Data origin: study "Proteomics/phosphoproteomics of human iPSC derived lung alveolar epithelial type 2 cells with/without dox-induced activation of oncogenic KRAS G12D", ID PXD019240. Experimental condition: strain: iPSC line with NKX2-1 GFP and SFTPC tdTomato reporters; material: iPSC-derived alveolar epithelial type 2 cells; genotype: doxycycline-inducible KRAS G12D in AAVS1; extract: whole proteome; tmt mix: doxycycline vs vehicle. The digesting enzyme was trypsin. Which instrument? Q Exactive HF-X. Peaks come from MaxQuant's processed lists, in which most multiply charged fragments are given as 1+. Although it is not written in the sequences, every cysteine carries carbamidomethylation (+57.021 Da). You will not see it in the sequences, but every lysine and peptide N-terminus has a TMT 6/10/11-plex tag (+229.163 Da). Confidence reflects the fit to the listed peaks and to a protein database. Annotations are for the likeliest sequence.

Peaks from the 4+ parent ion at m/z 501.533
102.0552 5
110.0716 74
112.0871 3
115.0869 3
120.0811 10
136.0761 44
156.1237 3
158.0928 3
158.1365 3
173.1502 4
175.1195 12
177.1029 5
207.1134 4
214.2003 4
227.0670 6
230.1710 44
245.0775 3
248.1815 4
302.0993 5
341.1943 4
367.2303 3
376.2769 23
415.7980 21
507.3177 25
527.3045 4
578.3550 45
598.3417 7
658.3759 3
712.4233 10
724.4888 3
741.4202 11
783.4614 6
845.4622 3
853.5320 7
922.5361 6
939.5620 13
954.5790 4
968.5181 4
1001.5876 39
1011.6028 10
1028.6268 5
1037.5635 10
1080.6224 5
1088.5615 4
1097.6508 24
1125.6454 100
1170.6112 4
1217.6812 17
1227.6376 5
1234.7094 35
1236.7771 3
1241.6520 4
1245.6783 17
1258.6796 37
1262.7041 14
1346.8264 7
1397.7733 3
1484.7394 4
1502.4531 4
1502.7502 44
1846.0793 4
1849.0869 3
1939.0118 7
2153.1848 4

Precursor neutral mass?
2002.103 Da, from (m/z − 1.00728) × 4.

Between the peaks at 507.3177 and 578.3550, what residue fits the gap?
The observed gap, 71.0373, agrees with the residue mass of alanine (A), 71.0371.

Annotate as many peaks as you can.
376.28 is y1+ +K, 507.32 is y2+ +M, 578.36 is y3+ +A, 741.42 is y4+ +Y, 367.23 is b1+ +H, 724.49 is b2+ +K, 853.53 is b3+ +E, 954.58 is b4+ +T, 1011.60 is b5+ +G, 1125.65 is b6+ +N, 1262.70 is b7+ +H, 1245.68 is b7-NH3+, 1097.65 is a6+, 1234.71 is a7+, 102.06 is immonium E, 110.07 is immonium H, 136.08 is immonium Y, 230.17 is cleaved tag

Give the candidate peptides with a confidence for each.
HKETGNHYAMK
Match probability: 99%

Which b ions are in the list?
b1, b2, b3, b4, b5, b6 and b7.

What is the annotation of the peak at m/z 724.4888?
The annotation at m/z 724.4888 is b2+, which stands for the first 2 residues (HK), charge 1+.